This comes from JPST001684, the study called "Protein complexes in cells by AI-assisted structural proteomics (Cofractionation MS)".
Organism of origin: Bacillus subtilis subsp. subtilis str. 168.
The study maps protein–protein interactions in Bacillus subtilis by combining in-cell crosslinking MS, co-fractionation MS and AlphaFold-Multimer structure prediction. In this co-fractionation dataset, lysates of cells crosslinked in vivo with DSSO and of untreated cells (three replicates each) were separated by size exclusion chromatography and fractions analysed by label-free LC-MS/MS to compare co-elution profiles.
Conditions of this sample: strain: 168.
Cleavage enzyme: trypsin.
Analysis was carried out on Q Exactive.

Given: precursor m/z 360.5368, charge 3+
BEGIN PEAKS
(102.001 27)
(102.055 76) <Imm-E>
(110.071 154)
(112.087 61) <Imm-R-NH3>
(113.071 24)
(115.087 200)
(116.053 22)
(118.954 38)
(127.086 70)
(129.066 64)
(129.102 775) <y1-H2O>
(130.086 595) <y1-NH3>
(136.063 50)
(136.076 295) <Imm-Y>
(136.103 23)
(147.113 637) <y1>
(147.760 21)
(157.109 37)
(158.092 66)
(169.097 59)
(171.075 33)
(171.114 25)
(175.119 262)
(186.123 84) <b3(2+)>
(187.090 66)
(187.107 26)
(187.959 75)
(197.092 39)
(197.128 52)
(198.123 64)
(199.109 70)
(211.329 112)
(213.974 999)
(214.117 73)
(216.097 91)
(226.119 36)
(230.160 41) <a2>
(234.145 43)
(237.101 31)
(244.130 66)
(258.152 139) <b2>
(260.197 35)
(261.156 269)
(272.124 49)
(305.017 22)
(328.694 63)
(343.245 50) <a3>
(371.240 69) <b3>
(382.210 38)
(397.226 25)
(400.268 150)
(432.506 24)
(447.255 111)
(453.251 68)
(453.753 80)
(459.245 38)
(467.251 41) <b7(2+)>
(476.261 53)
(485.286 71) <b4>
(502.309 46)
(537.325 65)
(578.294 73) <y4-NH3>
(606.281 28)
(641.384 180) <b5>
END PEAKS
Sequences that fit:
1. RTLNRYEK, 0.95
Mass error: +0.2 ppm
Matched intensity: 43%
Backbone bonds with an ion: 5 of 7
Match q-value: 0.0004
Protein match: Protein translocase subunit SecA (secA, P28366)
Residues: 14-21
Protein's organism: Bacillus subtilis
Measured neutral mass: 1078.589 Da